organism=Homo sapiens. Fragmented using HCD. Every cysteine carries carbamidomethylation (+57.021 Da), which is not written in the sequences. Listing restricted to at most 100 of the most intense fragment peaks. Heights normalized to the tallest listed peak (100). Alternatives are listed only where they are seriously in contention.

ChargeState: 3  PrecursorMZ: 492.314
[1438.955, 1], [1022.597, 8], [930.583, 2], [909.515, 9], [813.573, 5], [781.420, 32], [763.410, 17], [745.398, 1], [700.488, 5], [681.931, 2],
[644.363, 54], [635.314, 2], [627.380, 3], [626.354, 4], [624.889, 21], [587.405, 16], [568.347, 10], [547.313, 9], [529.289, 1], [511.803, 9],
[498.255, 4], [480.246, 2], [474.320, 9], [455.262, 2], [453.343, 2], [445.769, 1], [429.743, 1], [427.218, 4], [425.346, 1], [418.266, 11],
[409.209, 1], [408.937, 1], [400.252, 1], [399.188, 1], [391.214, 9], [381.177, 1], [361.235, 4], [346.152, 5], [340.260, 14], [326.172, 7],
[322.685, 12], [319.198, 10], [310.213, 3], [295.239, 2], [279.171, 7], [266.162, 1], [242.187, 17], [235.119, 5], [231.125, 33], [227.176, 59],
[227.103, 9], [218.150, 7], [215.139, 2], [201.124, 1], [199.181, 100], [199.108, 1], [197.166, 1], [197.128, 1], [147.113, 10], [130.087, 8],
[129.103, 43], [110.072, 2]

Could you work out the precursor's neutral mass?
Mass (neutral) 1473.920 Da, computed as (m/z − 1.00728) × 3.

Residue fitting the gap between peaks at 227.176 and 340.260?
A gap of 113.084 fits leucine or isoleucine (L/I), residue mass 113.084.

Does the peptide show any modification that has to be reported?
Negative.

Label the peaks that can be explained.
y1+ +K = 147.113, y2+ +A = 218.150, y3+ +T = 319.198, y4+ +V = 418.266, y5+ +E = 547.313, y6+ +P = 644.363, y6++ = 322.685, y7+ +H = 781.420, y7++ = 391.214, y8+ +K = 909.515, y8++ = 455.262, y9+ +L = 1022.597, y9++ = 511.803, y10++ +L = 568.347, y11++ +L = 624.889, b2+ +LL = 227.176, b3+ +L = 340.260, b4+ +L = 453.343, y1-H2O+ = 129.103, y1-NH3+ = 130.087, y2-NH3+ = 201.124, y4-H2O+ = 400.252, y6-H2O+ = 626.354, y7-H2O+ = 763.410, b7-H2O+ = 813.573, a2+ = 199.181, a4+ = 425.346, PE-CO internal = 199.108, PE internal = 227.103, HP internal = 235.119, LK internal = 242.187, KH internal = 266.162, PEV internal = 326.172, PEVT internal = 427.218, PEVTA internal = 498.255, immonium H = 110.072

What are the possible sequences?
LLLLLKHPEVTAK (highly likely)

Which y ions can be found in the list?
y1, y2, y3, y4, y5, y6, y7, y8, y9, y10 and y11.

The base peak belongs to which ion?
That peak, m/z 199.181, is a2+: the first 2 residues (LL), charge 1+, minus CO.

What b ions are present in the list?
b2, b3 and b4.

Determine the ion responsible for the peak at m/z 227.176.
That's b2+ at m/z 227.176, in other words the first 2 residues (LL), charge 1+.